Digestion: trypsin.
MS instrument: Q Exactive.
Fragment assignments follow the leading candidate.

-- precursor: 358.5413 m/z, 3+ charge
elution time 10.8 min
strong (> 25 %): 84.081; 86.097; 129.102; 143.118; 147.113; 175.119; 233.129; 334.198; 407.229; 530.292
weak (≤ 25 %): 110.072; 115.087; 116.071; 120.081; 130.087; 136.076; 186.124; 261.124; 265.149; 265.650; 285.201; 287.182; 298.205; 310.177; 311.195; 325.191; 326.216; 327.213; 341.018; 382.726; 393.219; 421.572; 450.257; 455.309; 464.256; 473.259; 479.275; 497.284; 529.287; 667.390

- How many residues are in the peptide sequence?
  The peptide is 9 residues long.

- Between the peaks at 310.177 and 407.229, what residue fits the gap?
  The step is 97.052; proline (P) has residue mass 97.053 and matches it.

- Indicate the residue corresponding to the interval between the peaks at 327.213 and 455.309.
  Taking the difference yields 128.096, in agreement with lysine (K), residue mass 128.095.

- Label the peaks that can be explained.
  84.081	imm(K-NH3)
86.097	imm(L/I)
129.102	y1-H2O
130.087	y1-NH3
136.076	imm(Y)
143.118	a2
147.113	y1
310.177	y2
325.191	b6-H2O++
327.213	b3
334.198	b6++
382.726	b7++
407.229	y3
455.309	b4
464.256	b8++
497.284	int RKPD
667.390	b6

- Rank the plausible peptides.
  GLRKPDPYK (99%)